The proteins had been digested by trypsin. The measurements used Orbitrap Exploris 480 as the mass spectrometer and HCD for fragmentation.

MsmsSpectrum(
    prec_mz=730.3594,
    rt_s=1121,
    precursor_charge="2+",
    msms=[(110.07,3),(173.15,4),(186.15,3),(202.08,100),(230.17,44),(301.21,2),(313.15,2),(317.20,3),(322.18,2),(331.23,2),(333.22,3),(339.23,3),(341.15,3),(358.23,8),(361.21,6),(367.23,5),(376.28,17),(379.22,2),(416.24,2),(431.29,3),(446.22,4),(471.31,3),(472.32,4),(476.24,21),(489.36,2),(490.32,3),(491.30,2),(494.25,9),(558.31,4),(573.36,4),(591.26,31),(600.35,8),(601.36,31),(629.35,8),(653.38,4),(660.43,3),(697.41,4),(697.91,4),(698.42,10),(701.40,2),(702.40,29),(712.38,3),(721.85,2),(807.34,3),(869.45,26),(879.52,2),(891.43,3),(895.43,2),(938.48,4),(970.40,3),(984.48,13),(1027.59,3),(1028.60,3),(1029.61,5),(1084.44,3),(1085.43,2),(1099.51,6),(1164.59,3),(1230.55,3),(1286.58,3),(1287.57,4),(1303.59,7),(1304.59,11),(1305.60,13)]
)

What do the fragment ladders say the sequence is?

The precursor at m/z 730.3594 with charge 2+ has a neutral mass of 1458.704 Da.

y-ion ladder, read starting at the C-terminus, from H2O plus a proton (19.018):
y1 376.28: +357.26 = K(+229.16)
y2 490.32: +114.04 = N
y3 653.38: +163.06 = Y
y5 869.45: +216.07 = a gap that could be D + T, or E + S
y6 984.48: +115.03 = a gap consistent with D
y7 1099.51: +115.03 = a gap consistent with D
MH+ exceeds the last y ion by 360.20, corresponding to M with the terminal +229.16

b ladder from the N-terminus, baseline proton = 1.007:
b1 361.21: +360.20 = M with the terminal +229.16
b2 476.24: +115.03 = a gap consistent with D
b3 591.26: +115.02 = a gap consistent with D
b5 807.34: +216.08 = a gap that could be D + T, or E + S
b6 970.40: +163.06 = Y
b7 1084.44: +114.04 = N
Final b -> MH+ less water: 357.26 = K(+229.16)

Reading, N- to C-terminus: [+229.1629]-M[115.03 Da][115.02 Da][216.08 Da]YNK[+229.1629] (unresolved stretches are given as masses).

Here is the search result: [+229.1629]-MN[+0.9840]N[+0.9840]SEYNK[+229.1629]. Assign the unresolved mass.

115.03 Da is N[+0.9840], whose residues add up to 115.027.
115.02 Da is N[+0.9840], whose residues add up to 115.027.
216.08 Da is SE, whose residues add up to 216.075.
The peptide's calculated mass is 1458.707 Da.

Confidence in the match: high
Ions assigned:
ion	m/z
whole tag	230.17
a_1+	333.22
b_1+	361.21
y_1+	376.28
b_2+	476.24
y_2+	490.32
b_3+	591.26
y_3+	653.38
precursor-NH3++	721.85
b_5+	807.34
y_5+	869.45
b_6+	970.40
y_6+	984.48
b_7+	1084.44
y_7+	1099.51